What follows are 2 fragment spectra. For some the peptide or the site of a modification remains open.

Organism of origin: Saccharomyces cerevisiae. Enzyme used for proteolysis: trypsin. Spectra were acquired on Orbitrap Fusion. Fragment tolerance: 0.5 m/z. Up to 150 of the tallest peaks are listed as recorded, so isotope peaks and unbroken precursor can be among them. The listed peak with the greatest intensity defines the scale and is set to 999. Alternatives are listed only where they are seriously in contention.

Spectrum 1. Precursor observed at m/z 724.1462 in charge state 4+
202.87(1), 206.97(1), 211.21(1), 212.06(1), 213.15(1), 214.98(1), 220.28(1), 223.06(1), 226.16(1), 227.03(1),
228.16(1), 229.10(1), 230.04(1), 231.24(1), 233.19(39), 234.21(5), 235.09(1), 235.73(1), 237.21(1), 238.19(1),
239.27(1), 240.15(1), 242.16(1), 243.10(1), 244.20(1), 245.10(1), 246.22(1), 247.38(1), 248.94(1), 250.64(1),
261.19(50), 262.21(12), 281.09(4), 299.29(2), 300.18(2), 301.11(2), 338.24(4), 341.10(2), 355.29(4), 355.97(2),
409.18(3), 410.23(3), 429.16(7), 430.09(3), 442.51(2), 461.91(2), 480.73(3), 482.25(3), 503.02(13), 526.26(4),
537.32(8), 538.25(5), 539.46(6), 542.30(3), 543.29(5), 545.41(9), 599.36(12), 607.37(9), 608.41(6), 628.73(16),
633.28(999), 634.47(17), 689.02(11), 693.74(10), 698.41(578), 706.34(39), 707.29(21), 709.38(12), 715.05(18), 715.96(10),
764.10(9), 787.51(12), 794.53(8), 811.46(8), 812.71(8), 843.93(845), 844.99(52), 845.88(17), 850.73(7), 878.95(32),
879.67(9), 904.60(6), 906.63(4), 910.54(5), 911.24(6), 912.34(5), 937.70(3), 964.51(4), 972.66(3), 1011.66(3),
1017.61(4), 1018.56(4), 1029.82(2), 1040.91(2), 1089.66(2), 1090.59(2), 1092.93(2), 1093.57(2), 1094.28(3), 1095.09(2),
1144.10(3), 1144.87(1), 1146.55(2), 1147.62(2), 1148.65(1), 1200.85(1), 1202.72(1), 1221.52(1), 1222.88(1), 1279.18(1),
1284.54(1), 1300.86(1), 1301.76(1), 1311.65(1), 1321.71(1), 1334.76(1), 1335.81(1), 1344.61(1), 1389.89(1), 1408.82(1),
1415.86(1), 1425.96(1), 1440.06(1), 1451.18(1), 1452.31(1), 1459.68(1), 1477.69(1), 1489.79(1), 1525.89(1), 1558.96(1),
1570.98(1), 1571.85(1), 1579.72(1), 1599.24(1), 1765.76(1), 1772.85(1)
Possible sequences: no reliable match

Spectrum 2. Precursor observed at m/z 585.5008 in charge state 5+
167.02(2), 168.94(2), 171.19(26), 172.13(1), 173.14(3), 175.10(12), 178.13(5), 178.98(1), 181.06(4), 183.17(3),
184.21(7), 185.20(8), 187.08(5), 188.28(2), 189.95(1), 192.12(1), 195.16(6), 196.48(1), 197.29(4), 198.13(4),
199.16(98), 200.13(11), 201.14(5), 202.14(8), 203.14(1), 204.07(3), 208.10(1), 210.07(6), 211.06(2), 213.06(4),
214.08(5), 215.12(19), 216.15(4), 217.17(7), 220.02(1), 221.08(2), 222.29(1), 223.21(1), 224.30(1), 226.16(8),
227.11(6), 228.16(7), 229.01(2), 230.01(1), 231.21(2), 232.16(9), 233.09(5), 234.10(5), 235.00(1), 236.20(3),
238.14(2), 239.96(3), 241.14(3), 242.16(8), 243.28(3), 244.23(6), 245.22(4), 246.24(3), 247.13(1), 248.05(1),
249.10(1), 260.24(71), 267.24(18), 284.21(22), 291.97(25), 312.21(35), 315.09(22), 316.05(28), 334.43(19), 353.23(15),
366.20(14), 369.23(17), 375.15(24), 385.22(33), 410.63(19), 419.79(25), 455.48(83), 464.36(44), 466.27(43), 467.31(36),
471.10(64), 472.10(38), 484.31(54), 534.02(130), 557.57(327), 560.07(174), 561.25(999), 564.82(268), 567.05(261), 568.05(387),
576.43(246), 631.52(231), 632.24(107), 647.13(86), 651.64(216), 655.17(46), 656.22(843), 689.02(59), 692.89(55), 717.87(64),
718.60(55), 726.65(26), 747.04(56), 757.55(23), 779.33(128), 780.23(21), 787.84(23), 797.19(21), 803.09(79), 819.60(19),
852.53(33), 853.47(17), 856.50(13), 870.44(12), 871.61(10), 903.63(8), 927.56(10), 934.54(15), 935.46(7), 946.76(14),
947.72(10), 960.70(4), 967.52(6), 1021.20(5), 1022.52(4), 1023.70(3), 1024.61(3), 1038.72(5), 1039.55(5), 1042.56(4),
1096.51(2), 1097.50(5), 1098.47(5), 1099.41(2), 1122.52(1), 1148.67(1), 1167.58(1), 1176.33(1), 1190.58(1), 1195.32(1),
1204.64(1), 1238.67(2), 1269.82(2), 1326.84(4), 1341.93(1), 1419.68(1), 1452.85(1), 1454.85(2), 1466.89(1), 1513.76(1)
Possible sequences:
1. EGILM(+15.99)AVDHLDDVDEILSQSLEVIPR as its M+1 isotope [25%]
Annotation:
- y3+, 385.22
- y4-H2O+, 466.27
- y4+, 484.31
- b5+, 560.07
- b6+, 631.52
- y6+, 726.65